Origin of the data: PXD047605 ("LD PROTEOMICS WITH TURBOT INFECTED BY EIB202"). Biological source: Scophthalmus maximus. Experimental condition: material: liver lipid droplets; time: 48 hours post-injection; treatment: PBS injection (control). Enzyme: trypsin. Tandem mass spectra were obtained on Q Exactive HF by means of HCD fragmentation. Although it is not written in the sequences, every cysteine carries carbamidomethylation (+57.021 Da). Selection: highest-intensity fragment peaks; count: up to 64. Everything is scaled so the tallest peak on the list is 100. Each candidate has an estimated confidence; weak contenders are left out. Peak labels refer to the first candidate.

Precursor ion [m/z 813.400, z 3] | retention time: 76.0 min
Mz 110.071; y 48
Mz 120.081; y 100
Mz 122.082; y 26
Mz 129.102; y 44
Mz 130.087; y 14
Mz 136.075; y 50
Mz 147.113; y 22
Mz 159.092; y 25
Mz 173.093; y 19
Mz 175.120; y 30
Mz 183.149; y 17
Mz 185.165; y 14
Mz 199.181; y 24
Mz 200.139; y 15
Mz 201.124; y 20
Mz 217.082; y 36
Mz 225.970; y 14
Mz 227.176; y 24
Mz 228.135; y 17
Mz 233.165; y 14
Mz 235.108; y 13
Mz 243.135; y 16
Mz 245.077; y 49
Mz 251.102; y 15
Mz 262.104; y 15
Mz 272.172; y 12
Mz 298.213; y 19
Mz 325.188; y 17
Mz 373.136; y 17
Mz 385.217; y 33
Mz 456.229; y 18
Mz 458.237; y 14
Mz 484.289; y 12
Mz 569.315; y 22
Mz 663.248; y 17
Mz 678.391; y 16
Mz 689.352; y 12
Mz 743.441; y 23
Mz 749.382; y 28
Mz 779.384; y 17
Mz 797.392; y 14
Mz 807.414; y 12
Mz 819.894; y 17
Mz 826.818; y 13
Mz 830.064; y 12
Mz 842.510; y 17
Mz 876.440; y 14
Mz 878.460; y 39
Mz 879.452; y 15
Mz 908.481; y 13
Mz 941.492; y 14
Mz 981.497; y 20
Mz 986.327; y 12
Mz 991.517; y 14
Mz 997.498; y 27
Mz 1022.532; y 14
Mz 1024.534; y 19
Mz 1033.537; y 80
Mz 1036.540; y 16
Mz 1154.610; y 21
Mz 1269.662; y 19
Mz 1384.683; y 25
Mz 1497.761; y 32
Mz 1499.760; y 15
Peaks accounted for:
110.071 imm. H
129.102 y1-H2O
130.087 y1-NH3
147.113 y1
217.082 a2
245.077 b2
325.188 PLN internal
373.136 b3
385.217 y3
456.229 PLNM internal
484.289 y4
569.315 PLNMI internal
749.382 y14^2
1024.534 y19-H2O^2
1033.537 y19^2
1154.610 y11
1384.683 y13
1497.761 y14
Shortlist:
1. DEQPLNMILDDGGDLTNLVHTK (prob. 0.90)
Formula: C103H168N28O38S; Bonds covered: 8 of 21; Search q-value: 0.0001; Observed mass: 2437.178 Da